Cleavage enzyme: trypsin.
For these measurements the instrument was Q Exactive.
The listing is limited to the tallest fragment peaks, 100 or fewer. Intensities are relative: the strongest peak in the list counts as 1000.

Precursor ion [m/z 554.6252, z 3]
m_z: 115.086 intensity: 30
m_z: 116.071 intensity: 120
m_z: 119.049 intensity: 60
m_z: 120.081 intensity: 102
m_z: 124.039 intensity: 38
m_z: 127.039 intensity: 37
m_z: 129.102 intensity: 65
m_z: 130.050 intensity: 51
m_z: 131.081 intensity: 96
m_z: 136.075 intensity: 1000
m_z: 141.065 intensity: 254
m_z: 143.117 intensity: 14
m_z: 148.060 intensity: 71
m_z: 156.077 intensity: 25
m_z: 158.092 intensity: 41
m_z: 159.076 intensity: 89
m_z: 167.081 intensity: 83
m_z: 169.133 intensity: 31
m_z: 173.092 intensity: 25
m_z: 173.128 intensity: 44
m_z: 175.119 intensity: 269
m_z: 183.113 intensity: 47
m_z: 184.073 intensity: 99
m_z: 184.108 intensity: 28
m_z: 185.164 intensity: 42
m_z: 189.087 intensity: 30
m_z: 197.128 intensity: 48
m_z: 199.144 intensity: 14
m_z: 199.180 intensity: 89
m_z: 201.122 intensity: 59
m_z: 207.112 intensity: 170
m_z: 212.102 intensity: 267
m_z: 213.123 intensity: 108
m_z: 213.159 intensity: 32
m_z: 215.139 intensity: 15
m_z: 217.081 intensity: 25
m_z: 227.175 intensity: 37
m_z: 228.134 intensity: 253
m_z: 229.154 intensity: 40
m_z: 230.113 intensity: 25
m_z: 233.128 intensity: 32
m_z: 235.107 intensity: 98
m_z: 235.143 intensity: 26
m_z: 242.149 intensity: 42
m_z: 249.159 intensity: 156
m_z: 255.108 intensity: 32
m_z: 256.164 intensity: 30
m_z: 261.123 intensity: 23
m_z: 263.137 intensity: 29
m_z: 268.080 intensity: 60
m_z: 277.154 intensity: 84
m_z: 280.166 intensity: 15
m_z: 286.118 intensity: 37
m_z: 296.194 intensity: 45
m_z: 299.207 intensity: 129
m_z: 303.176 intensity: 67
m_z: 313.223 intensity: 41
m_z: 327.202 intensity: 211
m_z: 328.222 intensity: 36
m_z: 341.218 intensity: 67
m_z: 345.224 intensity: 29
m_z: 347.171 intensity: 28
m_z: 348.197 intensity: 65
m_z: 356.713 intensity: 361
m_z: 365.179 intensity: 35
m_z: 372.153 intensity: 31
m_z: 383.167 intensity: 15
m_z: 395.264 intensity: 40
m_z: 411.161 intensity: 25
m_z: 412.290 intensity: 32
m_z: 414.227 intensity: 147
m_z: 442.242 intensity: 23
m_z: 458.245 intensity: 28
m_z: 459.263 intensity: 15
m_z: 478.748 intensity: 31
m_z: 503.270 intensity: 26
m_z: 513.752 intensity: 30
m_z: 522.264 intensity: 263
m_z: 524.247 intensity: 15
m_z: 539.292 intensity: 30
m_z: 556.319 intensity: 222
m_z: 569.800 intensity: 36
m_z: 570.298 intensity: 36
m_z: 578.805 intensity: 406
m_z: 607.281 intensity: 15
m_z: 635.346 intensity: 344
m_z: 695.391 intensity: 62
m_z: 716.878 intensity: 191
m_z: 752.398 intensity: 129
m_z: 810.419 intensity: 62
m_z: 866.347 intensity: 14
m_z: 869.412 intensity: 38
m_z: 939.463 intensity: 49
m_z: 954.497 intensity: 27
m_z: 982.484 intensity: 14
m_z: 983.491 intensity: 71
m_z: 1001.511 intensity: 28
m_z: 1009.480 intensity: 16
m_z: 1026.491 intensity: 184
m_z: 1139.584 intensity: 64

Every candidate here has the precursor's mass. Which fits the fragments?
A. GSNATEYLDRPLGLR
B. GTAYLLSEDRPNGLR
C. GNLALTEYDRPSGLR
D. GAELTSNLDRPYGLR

Best fit: B
Looking at matched b and y ions, we get 2 for A, 14 for B, 2 for C and 3 for D.

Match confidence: 0.99
Fragment matches: a2 131.081; immonium Y 136.075; b2-H2O 141.065; y1-NH3 158.092; b2 159.076; internal TA 173.092; internal LS-CO 173.128; y1 175.119; internal LS-H2O 183.113; internal SE-CO 189.087; internal LL-CO 199.180; internal LS 201.122; internal AY-CO 207.112; b3-H2O 212.102; internal SE 217.081; internal LL 227.175; b3 230.113; internal AY 235.107; internal YL-CO 249.159; internal YL 277.154; y3 345.224; y6-NH3^2+ 348.197; y6^2+ 356.713; y7^2+ 414.227; y4-NH3 442.242; y4 459.263; y8^2+ 478.748; y9-NH3^2+ 513.752; y9^2+ 522.264; y5-NH3 539.292; y5 556.319; y10-H2O^2+ 569.800; y10-NH3^2+ 570.298; y10^2+ 578.805; y11^2+ 635.346; y6-NH3 695.391; y12^2+ 716.878; y13^2+ 752.398; y7-NH3 810.419; y8-NH3 939.463; y9-NH3 1026.491; y10-NH3 1139.584